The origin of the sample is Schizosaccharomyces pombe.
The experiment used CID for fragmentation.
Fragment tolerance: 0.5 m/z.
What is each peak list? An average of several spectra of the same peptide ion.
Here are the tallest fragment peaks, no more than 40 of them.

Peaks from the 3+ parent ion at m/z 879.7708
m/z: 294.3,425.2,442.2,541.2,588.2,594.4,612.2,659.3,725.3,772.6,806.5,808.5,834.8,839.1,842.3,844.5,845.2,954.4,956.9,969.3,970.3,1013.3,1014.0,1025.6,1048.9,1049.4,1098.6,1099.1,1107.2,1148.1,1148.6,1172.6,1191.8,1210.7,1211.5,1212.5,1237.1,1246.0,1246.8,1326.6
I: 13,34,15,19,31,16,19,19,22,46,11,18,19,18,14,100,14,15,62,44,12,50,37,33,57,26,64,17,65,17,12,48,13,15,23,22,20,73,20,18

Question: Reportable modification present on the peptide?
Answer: Yes, this peptide carries oxidation on M17.

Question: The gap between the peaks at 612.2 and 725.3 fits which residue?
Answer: The gap amounts to 113.1; the matching residue is leucine or isoleucine (L/I) at residue mass 113.1.

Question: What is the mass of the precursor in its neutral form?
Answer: 2636.291 Da. Working: subtract the proton mass 1.00728 from the m/z, then multiply by 3.

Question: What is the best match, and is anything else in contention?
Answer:
  TIQVVAINDPFIDLEYM[+15.9949]AYMFK 99%

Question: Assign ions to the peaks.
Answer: y2 = 294.3, y3 = 425.2, b4 = 442.2, b5 = 541.2, y4 = 588.2, b6-H2O = 594.4, b6 = 612.2, y5 = 659.3, b7 = 725.3, y6 = 806.5, b15++ = 834.8, y13++ = 842.3, b9 = 954.4, y15++ = 956.9, y7 = 969.3, y7 iso1 = 970.3, y16++ = 1013.3, b18++ = 1025.6, y17++ = 1048.9, y18++ or y8 = 1098.6, b19++ = 1107.2, y19++ = 1148.1, b20++ = 1172.6, y9 = 1211.5, y9 iso1 = 1212.5, b21-H2O++ = 1237.1, b21++ = 1246.0, y10 = 1326.6

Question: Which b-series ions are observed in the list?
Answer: b4, b5, b6, b7, b9, b15, b18, b19, b20 and b21.

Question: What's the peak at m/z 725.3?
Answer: Peak at m/z 725.3, assigned b7: the first 7 residues (TIQVVAI), charge 1+.

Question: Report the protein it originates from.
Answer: Glyceraldehyde-3-phosphate dehydrogenase 1 (tdh1, P78958), residues 27 to 48.

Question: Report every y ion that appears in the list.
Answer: y2, y3, y4, y5, y6, y7, y9, y10, y13, y15, y16, y17 and y19.